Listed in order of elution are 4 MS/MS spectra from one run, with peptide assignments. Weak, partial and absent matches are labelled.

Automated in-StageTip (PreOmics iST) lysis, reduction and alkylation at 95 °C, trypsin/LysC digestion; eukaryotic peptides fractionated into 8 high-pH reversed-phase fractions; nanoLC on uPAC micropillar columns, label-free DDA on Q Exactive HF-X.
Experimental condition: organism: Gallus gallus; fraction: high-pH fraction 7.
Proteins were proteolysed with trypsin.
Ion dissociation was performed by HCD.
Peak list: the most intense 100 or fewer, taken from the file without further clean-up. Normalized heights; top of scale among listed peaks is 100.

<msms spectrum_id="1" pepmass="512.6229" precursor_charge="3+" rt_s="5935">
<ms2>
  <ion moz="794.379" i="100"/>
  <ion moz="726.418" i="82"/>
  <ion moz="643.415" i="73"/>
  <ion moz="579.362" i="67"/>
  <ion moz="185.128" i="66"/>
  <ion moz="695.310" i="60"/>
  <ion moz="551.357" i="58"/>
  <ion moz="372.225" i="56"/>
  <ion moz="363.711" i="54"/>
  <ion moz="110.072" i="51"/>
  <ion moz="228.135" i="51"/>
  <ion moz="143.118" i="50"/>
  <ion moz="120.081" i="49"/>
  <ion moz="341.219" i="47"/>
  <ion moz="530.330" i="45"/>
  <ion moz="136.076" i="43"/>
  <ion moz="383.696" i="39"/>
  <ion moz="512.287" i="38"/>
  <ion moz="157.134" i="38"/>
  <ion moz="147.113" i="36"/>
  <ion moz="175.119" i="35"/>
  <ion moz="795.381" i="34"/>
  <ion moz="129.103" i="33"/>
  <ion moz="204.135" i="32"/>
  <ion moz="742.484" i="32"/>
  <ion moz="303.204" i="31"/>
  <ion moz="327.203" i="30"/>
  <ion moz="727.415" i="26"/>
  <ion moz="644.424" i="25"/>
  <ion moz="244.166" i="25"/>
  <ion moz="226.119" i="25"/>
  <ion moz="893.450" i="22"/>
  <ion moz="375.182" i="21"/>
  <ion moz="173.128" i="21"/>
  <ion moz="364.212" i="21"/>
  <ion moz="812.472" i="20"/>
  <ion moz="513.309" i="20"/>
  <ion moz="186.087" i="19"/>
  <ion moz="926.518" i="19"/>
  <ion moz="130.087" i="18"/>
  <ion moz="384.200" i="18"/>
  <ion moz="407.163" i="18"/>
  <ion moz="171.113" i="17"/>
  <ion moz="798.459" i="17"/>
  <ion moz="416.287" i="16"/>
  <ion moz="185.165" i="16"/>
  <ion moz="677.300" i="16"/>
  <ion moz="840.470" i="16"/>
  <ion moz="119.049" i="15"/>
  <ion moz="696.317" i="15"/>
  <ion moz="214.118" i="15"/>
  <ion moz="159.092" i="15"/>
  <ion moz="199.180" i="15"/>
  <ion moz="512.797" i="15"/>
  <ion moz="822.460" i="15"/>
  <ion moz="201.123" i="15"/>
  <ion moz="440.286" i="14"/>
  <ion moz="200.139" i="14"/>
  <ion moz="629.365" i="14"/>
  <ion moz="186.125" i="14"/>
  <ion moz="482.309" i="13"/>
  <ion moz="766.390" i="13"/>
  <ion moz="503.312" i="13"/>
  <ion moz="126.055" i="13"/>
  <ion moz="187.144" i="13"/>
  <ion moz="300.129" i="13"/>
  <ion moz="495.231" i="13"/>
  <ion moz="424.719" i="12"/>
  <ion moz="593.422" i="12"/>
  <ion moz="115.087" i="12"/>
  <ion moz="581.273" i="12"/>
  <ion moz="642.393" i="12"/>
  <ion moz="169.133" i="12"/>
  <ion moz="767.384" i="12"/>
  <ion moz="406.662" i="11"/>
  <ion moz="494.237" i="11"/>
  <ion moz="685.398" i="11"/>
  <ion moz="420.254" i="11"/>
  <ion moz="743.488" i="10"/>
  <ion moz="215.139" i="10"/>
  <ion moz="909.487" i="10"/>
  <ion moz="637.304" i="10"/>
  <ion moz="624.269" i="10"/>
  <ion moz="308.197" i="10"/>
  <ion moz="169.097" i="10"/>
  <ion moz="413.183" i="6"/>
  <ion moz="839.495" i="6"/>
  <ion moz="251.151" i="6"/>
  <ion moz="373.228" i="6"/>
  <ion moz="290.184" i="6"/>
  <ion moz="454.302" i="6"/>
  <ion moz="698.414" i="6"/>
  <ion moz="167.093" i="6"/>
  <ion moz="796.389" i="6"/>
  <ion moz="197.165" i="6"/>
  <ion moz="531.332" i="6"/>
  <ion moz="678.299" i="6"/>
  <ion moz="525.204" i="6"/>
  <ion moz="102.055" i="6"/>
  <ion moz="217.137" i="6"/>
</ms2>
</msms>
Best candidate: [+57.0215]-AVEHSNVVINLVGK (low); or AVEH[+57.0215]SNVVINLVGK (very low); or AVE[+57.0215]HSNVVINLVGK (very low)
Ion assignments, assuming the first: 147.113 [y1+] | 204.135 [y2+] | 303.204 [y3+] | 416.287 [y4+] | 530.330 [y5+] | 643.415 [y6+] | 742.484 [y7+] | 228.135 [b2+] | 494.237 [b4+] | 581.273 [b5+] | 695.310 [b6+] | 794.379 [b7+] | 893.450 [b8+] | 129.103 [y1-H2O+] | 130.087 [y1-NH3+] | 186.125 [y2-H2O+] | 677.300 [b6-H2O+] | 200.139 [a2+] | 766.390 [a7+] | 327.203 [int VIN] | 341.219 [int INL] | 440.286 [int VINL] | 102.055 [E immonium] | 110.072 [H immonium] | 531.332 [y5+ isotope] | 644.424 [y6+ isotope] | 678.299 [b6-H2O+ isotope] | 696.317 [b6+ isotope] | 743.488 [y7+ isotope] | 795.381 [b7+ isotope] | 796.389 [b7+ 2nd isotope]

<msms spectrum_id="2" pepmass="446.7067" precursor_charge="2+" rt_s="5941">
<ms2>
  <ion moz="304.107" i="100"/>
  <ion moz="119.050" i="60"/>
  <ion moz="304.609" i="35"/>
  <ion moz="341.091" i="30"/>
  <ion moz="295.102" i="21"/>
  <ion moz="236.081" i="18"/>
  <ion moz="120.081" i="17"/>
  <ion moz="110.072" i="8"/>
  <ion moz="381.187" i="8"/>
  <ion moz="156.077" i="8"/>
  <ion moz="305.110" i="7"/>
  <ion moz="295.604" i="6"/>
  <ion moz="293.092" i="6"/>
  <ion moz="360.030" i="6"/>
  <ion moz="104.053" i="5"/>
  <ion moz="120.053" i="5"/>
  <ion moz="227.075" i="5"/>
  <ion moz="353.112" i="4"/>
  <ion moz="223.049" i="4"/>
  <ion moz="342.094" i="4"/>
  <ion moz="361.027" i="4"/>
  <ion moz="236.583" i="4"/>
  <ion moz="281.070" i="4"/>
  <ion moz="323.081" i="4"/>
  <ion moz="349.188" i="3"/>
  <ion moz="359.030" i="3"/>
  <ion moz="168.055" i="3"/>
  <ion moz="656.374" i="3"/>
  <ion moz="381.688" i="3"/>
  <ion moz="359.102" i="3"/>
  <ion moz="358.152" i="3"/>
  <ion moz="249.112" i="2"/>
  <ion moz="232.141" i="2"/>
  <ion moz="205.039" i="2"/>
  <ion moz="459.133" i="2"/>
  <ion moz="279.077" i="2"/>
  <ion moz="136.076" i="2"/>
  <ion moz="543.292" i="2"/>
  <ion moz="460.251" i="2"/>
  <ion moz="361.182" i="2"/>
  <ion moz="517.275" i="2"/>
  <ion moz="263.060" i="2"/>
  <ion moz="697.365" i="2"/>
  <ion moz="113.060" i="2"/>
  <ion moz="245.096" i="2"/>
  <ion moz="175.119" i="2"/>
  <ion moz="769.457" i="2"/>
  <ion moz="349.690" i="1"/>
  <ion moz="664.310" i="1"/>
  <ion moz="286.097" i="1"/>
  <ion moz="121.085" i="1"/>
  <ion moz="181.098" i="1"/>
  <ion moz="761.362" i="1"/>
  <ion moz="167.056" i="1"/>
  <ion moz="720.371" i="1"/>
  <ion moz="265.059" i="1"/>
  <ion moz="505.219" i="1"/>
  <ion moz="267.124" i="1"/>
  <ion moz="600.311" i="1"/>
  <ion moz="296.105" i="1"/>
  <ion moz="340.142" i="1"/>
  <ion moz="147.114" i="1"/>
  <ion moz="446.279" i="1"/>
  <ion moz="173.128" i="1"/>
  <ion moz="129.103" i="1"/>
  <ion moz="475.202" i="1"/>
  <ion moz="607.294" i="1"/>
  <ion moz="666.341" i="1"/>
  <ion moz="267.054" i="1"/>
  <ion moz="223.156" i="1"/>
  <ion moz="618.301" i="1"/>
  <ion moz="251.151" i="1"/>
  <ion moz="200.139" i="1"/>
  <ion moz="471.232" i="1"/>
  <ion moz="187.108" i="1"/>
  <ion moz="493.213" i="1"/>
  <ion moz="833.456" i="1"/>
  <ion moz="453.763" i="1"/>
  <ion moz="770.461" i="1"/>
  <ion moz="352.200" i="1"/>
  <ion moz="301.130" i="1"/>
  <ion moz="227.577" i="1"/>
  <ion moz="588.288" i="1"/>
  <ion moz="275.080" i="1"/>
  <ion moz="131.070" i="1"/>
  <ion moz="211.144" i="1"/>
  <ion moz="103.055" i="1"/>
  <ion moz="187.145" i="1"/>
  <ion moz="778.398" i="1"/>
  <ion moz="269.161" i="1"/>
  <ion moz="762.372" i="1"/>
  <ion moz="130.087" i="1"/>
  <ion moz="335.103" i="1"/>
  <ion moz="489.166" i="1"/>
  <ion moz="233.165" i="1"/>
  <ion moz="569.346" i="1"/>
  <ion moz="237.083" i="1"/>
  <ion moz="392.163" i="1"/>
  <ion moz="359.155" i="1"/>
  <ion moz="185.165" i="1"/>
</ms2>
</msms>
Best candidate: MPM[+15.9949]FTIH (medium)
Ion assignments: 156.077 [y1+] | 269.161 [y2+] | 517.275 [y4+] | 664.310 [y5+] | 761.362 [y6+] | 381.187 [y6++] | 251.151 [y2-H2O+] | 352.200 [y3-H2O+] | 600.311 [y5-CH4SO+] | 697.365 [y6-CH4SO+] | 349.188 [y6-CH4SO++] | 104.053 [M immonium] | 110.072 [H immonium] | 120.081 [F immonium] | 121.085 [F immonium isotope] | 349.690 [y6-CH4SO++ isotope] | 381.688 [y6++ isotope]

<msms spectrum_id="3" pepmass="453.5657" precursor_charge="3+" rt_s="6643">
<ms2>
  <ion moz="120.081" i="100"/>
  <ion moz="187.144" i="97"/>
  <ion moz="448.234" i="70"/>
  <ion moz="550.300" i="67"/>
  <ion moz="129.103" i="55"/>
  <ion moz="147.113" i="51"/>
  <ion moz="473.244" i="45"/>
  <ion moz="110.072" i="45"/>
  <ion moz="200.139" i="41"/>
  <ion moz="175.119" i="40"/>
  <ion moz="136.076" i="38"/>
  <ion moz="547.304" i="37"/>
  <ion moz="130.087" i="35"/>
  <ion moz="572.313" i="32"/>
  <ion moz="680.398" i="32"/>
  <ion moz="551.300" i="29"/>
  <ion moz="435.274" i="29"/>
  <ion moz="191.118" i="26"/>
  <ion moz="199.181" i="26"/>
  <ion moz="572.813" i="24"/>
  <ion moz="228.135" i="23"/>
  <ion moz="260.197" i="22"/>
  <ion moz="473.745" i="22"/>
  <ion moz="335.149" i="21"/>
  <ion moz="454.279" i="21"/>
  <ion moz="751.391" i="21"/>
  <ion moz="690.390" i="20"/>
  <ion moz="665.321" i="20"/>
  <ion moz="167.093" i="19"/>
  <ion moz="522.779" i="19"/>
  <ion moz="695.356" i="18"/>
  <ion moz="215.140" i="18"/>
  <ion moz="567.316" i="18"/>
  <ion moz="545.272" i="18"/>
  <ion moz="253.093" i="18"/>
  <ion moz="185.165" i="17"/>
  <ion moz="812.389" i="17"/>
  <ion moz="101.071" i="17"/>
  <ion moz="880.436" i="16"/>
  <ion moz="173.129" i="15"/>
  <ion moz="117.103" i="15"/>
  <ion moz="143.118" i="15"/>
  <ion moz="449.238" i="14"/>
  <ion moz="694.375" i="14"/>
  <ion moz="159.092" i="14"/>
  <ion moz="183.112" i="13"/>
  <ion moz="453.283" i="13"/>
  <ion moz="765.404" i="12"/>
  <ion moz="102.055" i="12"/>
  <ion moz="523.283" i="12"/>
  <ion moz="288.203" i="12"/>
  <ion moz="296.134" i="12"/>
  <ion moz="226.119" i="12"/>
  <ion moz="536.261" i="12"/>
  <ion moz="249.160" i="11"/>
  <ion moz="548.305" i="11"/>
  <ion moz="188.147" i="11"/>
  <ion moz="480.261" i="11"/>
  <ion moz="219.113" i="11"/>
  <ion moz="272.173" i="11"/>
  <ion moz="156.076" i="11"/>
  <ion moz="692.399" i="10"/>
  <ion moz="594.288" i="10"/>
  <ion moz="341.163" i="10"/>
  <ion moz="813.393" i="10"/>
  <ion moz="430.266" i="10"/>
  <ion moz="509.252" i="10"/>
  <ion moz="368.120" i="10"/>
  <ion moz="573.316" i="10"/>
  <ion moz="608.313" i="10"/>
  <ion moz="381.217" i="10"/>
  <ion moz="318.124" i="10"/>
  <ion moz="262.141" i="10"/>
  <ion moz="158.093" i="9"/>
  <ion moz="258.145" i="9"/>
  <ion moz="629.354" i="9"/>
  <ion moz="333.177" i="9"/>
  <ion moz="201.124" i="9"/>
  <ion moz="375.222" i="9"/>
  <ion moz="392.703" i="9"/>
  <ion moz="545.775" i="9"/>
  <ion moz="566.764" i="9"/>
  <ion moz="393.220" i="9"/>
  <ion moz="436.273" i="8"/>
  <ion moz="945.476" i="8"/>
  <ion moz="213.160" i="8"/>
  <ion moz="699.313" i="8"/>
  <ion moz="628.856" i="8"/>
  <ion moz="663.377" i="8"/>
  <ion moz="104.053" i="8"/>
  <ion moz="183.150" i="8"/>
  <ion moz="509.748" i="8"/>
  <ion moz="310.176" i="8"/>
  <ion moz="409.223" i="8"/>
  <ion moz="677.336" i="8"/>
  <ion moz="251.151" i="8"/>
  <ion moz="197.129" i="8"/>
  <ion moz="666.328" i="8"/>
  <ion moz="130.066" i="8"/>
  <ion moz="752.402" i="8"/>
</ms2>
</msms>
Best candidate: LLDHDAFVLC[+57.0215]R (high)
Error: -4.4 ppm; Order not shown by the fragments: none
Ion assignments: 175.119 [y1+] | 335.149 [y2+] | 448.234 [y3+] | 547.304 [y4+] | 694.375 [y5+] | 765.404 [y6+] | 880.436 [y7+] | 509.252 [y8++] | 566.764 [y9++] | 594.288 [b5+] | 665.321 [b6+] | 812.389 [b7+] | 158.093 [y1-NH3+] | 318.124 [y2-NH3+] | 677.336 [y5-NH3+] | 199.181 [a2+] | 368.120 [int DHD] | 110.072 [H immonium] | 120.081 [F immonium] | 449.238 [y3+ isotope] | 548.305 [y4+ isotope] | 666.328 [b6+ isotope] | 813.393 [b7+ isotope]

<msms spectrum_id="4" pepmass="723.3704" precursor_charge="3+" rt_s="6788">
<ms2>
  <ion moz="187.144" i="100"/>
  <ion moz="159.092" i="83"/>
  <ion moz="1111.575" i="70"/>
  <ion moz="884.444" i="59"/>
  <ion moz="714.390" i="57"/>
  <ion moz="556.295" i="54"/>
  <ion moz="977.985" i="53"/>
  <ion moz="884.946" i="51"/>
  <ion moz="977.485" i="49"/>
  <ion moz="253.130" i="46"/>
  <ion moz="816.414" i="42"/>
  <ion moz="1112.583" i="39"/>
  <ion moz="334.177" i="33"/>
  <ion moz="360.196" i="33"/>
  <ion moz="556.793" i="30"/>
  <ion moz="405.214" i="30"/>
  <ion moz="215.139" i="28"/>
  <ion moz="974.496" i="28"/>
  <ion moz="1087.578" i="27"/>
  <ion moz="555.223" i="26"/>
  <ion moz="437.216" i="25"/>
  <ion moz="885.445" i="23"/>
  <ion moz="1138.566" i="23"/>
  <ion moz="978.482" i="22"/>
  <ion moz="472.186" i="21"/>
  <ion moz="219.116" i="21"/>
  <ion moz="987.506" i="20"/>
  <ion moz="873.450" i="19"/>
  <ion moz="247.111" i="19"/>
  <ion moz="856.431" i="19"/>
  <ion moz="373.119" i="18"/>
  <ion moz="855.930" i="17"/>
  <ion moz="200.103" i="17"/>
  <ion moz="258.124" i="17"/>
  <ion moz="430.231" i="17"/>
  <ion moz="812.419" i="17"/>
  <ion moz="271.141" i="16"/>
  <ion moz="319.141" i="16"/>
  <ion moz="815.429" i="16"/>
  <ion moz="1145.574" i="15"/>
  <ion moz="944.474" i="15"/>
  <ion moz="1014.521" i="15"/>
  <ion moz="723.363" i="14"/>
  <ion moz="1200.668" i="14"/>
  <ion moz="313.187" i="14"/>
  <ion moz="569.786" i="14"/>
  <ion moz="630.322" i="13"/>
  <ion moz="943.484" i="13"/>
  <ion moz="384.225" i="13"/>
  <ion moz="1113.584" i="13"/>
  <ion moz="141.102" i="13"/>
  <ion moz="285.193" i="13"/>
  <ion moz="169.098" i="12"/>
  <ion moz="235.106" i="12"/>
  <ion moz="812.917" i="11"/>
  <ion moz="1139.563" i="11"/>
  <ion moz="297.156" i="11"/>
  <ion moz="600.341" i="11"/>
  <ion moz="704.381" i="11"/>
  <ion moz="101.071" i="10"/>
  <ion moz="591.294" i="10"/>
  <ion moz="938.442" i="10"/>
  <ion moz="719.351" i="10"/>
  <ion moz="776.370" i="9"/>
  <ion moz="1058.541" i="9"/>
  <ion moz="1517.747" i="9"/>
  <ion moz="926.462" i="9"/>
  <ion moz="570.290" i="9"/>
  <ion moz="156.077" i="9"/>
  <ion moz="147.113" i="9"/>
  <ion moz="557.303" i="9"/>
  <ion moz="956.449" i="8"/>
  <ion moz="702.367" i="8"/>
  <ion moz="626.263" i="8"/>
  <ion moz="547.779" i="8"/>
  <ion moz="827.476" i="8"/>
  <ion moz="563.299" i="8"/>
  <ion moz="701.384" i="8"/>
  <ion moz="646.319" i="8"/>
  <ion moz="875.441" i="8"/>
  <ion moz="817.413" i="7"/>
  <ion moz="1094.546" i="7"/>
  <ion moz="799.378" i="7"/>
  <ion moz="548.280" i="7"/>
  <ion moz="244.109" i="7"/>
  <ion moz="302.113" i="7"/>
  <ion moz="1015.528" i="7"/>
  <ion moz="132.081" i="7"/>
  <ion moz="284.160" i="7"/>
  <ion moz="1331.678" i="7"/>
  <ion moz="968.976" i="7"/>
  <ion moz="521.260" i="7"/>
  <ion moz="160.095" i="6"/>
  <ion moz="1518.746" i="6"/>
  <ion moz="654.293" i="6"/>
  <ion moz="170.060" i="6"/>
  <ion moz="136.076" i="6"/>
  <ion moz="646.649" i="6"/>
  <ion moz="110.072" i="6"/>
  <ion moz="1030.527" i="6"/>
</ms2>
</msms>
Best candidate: TLWGSSELRPPPAGPGQPSPH (high)
Error: +3.8 ppm; From protein: Transmembrane anterior posterior transformation protein 1 homolog (TAPT1, Q5ZLG8); Order not shown by the fragments: T1-L2, S6-E7, L8-R9, P11-A13, P15-Q17, P18-S19
Ion assignments: 156.077 [y1+] | 253.130 [y2+] | 437.216 [y4+] | 719.351 [y7+] | 776.370 [y8+] | 521.260 [y11++] | 1138.566 [y12+] | 569.786 [y12++] | 704.381 [y14++] | 812.419 [y16++] | 855.930 [y17++] | 884.444 [y18++] | 977.485 [y19++] | 215.139 [b2+] | 1030.527 [b9+] | 875.441 [y18-H2O++] | 968.976 [y19-NH3++] | 187.144 [a2+] | 101.071 [Q immonium] | 110.072 [H immonium] | 159.092 [W immonium] | 160.095 [W immonium isotope] | 570.290 [y12++ isotope] | 812.917 [y16++ isotope] | 856.431 [y17++ isotope] | 884.946 [y18++ isotope] | 885.445 [y18++ 2nd isotope] | 977.985 [y19++ isotope] | 978.482 [y19++ 2nd isotope] | 1139.563 [y12+ isotope]